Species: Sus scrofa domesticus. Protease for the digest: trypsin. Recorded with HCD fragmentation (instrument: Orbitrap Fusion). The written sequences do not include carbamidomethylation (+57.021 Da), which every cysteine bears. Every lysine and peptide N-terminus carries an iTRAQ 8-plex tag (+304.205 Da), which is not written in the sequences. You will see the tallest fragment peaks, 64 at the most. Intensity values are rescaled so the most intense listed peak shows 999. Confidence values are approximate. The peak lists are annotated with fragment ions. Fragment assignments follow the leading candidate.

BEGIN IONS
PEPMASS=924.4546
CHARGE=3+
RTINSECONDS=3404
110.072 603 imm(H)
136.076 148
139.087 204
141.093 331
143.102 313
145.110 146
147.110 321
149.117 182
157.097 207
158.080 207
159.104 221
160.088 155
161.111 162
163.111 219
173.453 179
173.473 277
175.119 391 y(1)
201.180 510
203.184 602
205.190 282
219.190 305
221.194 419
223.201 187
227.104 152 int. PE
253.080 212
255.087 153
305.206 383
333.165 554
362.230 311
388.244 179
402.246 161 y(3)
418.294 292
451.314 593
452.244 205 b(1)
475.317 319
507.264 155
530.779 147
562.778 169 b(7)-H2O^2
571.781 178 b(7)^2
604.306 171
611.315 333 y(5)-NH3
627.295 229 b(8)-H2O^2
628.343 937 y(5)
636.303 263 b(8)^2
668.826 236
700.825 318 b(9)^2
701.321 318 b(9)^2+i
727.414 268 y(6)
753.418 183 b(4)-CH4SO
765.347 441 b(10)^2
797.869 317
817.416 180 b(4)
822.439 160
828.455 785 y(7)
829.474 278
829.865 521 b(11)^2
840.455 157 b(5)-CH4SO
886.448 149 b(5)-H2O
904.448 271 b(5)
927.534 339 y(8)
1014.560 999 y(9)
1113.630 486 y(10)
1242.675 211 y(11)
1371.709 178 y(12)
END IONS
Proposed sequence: M[+15.9949]FFASHTEEEEVSVTVPEVQR
Probability: 0.99
Calculated mass: 2770.3427 Da
Error: -0.3 ppm
Intensity explained: 48%
Cleavages seen: 15 of 20
Source protein: Titin (A0A480SN35)
Taxon: Sus scrofa
Measured neutral mass: 2770.342 Da